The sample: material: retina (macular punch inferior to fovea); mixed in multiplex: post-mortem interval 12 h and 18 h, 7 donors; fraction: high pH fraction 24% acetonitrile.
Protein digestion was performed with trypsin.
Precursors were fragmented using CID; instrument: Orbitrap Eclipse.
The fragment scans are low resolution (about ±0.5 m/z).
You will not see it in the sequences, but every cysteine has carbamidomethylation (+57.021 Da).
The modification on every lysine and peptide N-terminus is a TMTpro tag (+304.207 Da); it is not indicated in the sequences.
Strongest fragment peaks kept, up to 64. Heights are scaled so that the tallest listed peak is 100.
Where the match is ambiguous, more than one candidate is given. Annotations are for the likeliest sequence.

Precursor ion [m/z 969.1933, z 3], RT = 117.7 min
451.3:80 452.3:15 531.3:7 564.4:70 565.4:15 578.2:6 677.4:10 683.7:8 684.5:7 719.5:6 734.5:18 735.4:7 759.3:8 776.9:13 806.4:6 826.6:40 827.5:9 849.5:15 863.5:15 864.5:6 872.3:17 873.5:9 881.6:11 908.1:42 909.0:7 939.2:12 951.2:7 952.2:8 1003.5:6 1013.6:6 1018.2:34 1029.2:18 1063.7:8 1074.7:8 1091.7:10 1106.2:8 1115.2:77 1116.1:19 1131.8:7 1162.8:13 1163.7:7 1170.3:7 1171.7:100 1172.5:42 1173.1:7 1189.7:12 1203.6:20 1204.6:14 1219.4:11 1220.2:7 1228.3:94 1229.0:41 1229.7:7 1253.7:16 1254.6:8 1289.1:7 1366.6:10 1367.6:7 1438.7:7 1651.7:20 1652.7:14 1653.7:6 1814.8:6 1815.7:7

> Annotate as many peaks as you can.
451.3: y1 | 564.4: y2 | 677.4: y3 | 734.5: y4 | 849.5: y5 | 1091.7: y7 | 952.2: y14²⁺ | 531.3: b2 | 1003.5: b6 | 1203.6: b8 | 1366.6: b9 | 719.5: b10²⁺ | 776.9: b11²⁺ | 1651.7: b12 | 826.6: b12²⁺ | 1814.8: b13 | 908.1: b13²⁺ | 1029.2: b15²⁺ | 1115.2: b17²⁺ | 1171.7: b18²⁺ | 1228.3: b19²⁺ | 1074.7: y7-NH3 | 1106.2: b17-H2O²⁺ | 1162.8: b18-H2O²⁺ | 452.3: y1 iso1 | 565.4: y2 iso1 | 735.4: y4 iso1 | 1204.6: b8 iso1 | 1367.6: b9 iso1 | 1652.7: b12 iso1 | 1815.7: b13 iso1

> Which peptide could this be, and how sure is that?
{"IINDDQSLYADVYLEDGLIK": "firm"}

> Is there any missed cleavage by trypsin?
No, none.

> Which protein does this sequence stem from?
Dihydropyrimidinase-related protein 1 (CRMP1, Q14194), residues 24 to 43.

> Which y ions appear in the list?
y1, y2, y3, y4, y5, y7 and y14.